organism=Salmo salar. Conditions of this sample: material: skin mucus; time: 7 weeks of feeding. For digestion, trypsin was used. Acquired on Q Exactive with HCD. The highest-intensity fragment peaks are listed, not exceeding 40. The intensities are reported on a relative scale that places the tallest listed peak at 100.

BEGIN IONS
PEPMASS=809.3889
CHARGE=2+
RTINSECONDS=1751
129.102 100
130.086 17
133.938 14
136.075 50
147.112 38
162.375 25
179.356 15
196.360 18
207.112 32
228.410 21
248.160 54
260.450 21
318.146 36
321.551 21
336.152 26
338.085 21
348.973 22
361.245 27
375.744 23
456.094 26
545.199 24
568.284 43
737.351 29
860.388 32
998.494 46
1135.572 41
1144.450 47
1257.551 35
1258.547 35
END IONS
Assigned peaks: 147.112 [y1 +K], 248.160 [y2 +T], 361.245 [y3 +L], 998.494 [y9], 1135.572 [y10 +H], 568.284 [y10^2+], 336.152 [b3 +AYT], 1144.450 [b10], 1257.551 [b11 +I], 129.102 [y1-H2O], 130.086 [y1-NH3], 318.146 [b3-H2O], 207.112 [a2], 136.075 [imm(Y)], 1258.547 [b11 isotope]
Best hit: AYTFHGGC(cam)SYILTK, secure, 99%
Molecular formula: C74H108N18O21S
Precursor mass error: -1.5 ppm
Bond coverage: 7 of 13
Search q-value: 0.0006
Protein: Mucin-5AC (LOC106562293, A0ABM3CII3)
Order taken from the database: A1-T3, G6-Y10